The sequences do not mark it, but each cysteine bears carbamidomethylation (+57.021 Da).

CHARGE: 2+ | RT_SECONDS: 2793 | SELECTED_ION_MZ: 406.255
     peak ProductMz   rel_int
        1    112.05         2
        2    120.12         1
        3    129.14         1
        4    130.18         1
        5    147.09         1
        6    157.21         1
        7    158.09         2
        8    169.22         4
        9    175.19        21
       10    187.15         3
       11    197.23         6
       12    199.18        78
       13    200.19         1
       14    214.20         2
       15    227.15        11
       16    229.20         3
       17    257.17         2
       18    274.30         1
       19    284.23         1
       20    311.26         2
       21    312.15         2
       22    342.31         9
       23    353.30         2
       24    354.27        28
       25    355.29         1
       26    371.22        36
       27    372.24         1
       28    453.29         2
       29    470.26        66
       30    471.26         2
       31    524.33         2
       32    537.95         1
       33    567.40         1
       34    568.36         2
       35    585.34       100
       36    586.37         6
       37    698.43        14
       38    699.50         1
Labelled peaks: y1 175.19, a2 199.18, b2 227.15, y2-NH3 257.17, b3 342.31, y3-NH3 354.27, y3-NH3 isotope 355.29, y3 371.22, y3 isotope 372.24, y4-NH3 453.29, y4 470.26, y4 isotope 471.26, y5-NH3 568.36, y5 585.34, y5 isotope 586.37, y6 698.43, y6 isotope 699.50
Peptide matches:
#1 LIDVPVR | 99%
Chemical formula: C37H66N10O10
Theoretical neutral mass: 810.4963 Da
Intensity explained: 90%
Backbone bonds with an ion: 5 of 6
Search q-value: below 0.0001
Neutral mass: 810.495 Da

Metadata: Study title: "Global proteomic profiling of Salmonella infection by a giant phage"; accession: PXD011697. The analysed material came from Salmonella phage SPN3US. Conditions of this sample: material: cells; medium: M9CA medium with glucose. Digestion protease: trypsin. Acquisition instrument: Orbitrap Fusion Lumos. Expect fragment mass errors of up to 0.5 m/z.